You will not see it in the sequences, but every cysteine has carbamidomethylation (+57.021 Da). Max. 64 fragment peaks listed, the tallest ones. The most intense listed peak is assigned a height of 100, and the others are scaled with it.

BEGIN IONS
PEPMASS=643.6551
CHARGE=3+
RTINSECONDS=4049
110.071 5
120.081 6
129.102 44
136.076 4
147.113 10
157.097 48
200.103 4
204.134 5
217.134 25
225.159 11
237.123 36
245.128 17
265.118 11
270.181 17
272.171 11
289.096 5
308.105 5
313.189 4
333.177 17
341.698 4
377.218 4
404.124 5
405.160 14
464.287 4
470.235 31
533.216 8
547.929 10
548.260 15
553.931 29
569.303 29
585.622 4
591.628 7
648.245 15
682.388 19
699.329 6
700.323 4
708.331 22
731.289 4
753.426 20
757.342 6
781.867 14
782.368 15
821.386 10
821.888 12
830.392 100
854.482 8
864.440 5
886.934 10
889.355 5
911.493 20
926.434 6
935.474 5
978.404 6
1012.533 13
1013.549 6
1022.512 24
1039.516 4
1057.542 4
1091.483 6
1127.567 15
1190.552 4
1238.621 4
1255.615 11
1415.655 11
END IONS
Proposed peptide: GVLPFCQDTGTAIVHGEK
Confidence: 0.99
Not ruled out: n/a
Calculated mass: 1927.9462 Da; Matched intensity: 75%; Bond coverage: 14 of 17; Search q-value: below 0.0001; Neutral mass: 1927.943 Da
Fragment ions: imm H (110.071), imm F (120.081), a2 (129.102), y1 (147.113), b2 (157.097), internal PF-CO (217.134), internal PF (245.128), b3 (270.181), internal CQ (289.096), internal FC (308.105), y3 (333.177), y6++ (341.698), y7++ (377.218), internal CQD (404.124), internal PFC (405.160), y4 (470.235), internal PFCQ (533.216), y15+++ (553.931), y5 (569.303), y16+++ (591.628), internal PFCQD (648.245), y6 (682.388), y13-H2O++ (699.329), y13++ (708.331), y7 (753.426), y14++ (781.867), y14++ isotope (782.368), y15-H2O++ (821.386), y15-H2O++ isotope (821.888), y15++ (830.392), y16++ (886.934), y9 (911.493), y10 (1012.533), y11 (1127.567), y12 (1255.615), y13 (1415.655)

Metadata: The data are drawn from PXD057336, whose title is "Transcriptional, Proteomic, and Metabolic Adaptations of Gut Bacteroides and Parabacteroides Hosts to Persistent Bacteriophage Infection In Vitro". For digestion, trypsin was used. The instrument was Orbitrap Exploris 480, and the fragmentation method was HCD.